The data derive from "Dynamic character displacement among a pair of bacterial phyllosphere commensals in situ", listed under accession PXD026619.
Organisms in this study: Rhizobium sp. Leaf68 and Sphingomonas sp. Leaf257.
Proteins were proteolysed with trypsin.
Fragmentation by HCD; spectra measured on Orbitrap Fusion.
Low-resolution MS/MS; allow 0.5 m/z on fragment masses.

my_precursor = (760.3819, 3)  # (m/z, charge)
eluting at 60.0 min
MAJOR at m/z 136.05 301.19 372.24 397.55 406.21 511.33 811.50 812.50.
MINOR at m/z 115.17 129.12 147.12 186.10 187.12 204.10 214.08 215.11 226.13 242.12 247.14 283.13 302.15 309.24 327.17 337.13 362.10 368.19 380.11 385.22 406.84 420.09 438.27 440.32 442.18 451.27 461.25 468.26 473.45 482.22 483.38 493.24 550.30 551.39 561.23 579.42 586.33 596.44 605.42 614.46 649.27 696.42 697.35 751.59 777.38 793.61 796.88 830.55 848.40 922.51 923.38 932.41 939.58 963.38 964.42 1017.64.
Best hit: AGAGQTYQADYTLQPQTLAPGK, 0.99
PTMs: none
Error: +0.4 ppm
Explained intensity: 57%
Backbone bonds with an ion: 13 of 21
Stretches of unproven order: A1-Q5, T6-Y7, Y11-T12, P15-Q16, T17-L18
Peaks accounted for: b(2) or y(1)-H2O = 129.12 | immonium Y = 136.05 | y(1) = 147.12 | y(2)-H2O = 186.10 | y(2) = 204.10 | y(3)-H2O = 283.13 | y(3) = 301.19 | b(5)-NH3 = 368.19 | y(4) = 372.24 | b(5) = 385.22 | y(8) 2+ = 406.21 | y(6) = 586.33 | b(12)-H2O 2+ = 605.42 | b(12) 2+ = 614.46 | b(7) = 649.27 | y(7)-H2O = 696.42 | b(8) = 777.38 | y(8) = 811.50 | y(8) M+1 = 812.50 | b(9) = 848.40 | y(9)-NH3 = 922.51 | y(9)-NH3 M+1 = 923.38 | y(9) = 939.58 | b(10) = 963.38 | b(10) M+1 = 964.42